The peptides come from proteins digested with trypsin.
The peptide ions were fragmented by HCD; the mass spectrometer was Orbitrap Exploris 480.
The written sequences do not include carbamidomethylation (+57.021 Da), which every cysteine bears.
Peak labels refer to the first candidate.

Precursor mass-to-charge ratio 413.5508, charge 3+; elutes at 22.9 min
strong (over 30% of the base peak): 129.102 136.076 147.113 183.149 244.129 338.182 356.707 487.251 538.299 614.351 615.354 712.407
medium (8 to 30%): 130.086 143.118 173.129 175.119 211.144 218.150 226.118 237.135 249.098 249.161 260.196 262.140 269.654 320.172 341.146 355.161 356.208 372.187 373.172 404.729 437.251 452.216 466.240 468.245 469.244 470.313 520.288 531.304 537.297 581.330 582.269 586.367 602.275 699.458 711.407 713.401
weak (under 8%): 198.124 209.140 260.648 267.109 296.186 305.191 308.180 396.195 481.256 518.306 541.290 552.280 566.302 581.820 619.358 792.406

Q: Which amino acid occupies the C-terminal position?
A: That is lysine (K).

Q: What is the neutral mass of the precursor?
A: 1237.631 Da, from (m/z − 1.00728) × 3.

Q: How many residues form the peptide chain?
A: Length: 11 residues.

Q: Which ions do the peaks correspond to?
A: [(147.113, "y1"), (262.140, "y2"), (487.251, "y4"), (244.129, "y4²⁺"), (602.275, "y5"), (338.182, "b3"), (437.251, "b4"), (538.299, "b5"), (269.654, "b5²⁺"), (129.102, "y1-H2O"), (130.086, "y1-NH3"), (372.187, "y3-H2O"), (373.172, "y3-NH3"), (469.244, "y4-H2O"), (320.172, "b3-H2O"), (520.288, "b5-H2O"), (260.648, "b5-H2O²⁺"), (619.358, "b6-H2O"), (173.129, "a2"), (341.146, "internal-DPQ")]

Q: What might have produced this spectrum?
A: TVHVTVDPQDK, very high

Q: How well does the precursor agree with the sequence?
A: The calculated m/z is 413.5507, so the error is +0.2 ppm.

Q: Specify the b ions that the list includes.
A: b3, b4 and b5.

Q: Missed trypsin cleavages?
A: Missed cleavages: none.

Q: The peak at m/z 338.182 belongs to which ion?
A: m/z: 338.182 | Ion: b3 | Description: the first 3 residues (TVH), charge 1+